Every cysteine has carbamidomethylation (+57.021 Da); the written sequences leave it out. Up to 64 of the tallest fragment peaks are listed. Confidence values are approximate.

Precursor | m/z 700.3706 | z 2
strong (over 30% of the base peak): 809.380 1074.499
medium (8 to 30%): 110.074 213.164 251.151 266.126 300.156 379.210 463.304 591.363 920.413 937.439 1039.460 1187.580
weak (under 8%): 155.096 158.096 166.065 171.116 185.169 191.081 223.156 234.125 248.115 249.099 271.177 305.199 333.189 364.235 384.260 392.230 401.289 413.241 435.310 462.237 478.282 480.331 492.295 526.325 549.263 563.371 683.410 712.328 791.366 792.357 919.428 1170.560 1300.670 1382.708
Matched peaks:
333.189 → y3+ +TGR
549.263 → y5+ +SE
712.328 → y6+ +Y
809.380 → y7+ +P
937.439 → y8+ +Q
1074.499 → y9+ +H
1187.580 → y10+ +I
1300.670 → y11+ +L
463.304 → b4+
591.363 → b5+ +Q
791.366 → y7-H2O+
792.357 → y7-NH3+
919.428 → y8-H2O+
920.413 → y8-NH3+
1170.560 → y10-NH3+
435.310 → a4+
563.371 → a5+
223.156 → int(IH-CO)
251.151 → int(IH)
266.126 → int(HQ)
364.235 → int(LIH)
379.210 → int(IHQ)
492.295 → int(LIHQ)
Candidates, best first:
1. VLIHQPYSETGR: 99%
PTMs: none | Formula: C62H98N18O19 | Calculated mass: 1398.7256 Da | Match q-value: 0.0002 | Neutral mass: 1398.727 Da | Order taken from the database: S8-E9, T10-R12

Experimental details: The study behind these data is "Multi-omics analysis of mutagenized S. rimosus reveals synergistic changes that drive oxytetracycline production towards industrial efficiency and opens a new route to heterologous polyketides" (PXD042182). Biological source: Streptomyces rimosus subsp. rimosus. Recorded for this sample: material: cells. Enzymatic digestion was performed using trypsin. The instrument in this experiment was Q Exactive HF. The peak lists were processed by MaxQuant, which moves fragments of known charge to their 1+ m/z.